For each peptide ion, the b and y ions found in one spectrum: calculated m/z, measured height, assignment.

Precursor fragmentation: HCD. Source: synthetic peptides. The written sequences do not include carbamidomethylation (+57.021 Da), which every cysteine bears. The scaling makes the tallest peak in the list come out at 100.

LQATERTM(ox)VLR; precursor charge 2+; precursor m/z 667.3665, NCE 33
175.119 5 y1
242.150 3 b2
288.203 1 y2
313.187 1 b3
387.271 1 y3
396.231 1 y6^2
474.234 1 b8^2
635.354 100 y5
800.426 1 b7
1159.614 1 b10

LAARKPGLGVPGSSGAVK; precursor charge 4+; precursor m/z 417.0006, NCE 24
147.113 8 y1
159.113 1 y3^2
185.128 10 b2
187.624 1 y4^2
231.140 9 y5^2
246.181 6 y2
256.166 1 b3
274.656 4 y6^2
317.218 5 y3
321.875 1 b10^3
347.722 1 b7^2
351.693 28 y8^2
354.226 1 b11^3
373.233 1 b12^3
374.240 28 y4
402.244 1 b13^3
404.264 1 b8^2
412.267 4 b4
432.774 10 b9^2
461.272 25 y5
482.309 100 b10^2
494.291 1 y16^3
530.835 1 b11^2
540.362 2 b5
548.304 13 y6
559.346 37 b12^2
602.862 12 b13^2
605.325 17 y7
646.378 1 b14^2
674.888 2 b15^2
694.436 1 b7
702.378 5 y8
710.407 1 b16^2
807.520 1 b8
864.541 1 b9
963.610 1 b10

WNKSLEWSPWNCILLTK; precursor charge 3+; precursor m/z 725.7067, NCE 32
147.113 15 y1
248.160 33 y2
301.130 11 b2
361.245 23 y3
374.225 1 y6^2
429.224 5 b3
431.247 1 y7^2
472.735 4 b7^2
474.329 23 y4
516.251 19 b8^2
516.257 19 b4
524.286 3 y8^2
572.813 100 y9^2
587.413 12 y5
616.329 11 y10^2
629.341 4 b5
747.443 21 y6
758.383 19 b6
861.486 58 y7
944.462 7 b7
1031.495 17 b8
1047.566 30 y8
1144.618 58 y9
1231.650 8 y10

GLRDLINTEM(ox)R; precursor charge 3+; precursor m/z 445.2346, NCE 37
171.113 3 b2
175.119 20 y1
221.624 3 b4^2
278.166 2 b5^2
322.154 14 y2
327.214 7 b3
442.241 100 b4
451.197 10 y3
552.245 12 y4
555.325 82 b5
666.288 14 y5
668.409 15 b6
782.452 9 b7

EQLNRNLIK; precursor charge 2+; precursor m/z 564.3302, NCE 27
147.113 77 y1
258.108 23 b2
260.197 31 y2
371.193 5 b3
373.281 4 y3
378.193 9 b6^2
434.735 43 b7^2
435.780 8 y7^2
487.324 4 y4
499.809 35 y8^2
641.337 5 b5
755.379 19 b6
757.468 14 y6
868.464 83 b7
870.552 28 y7
981.548 100 b8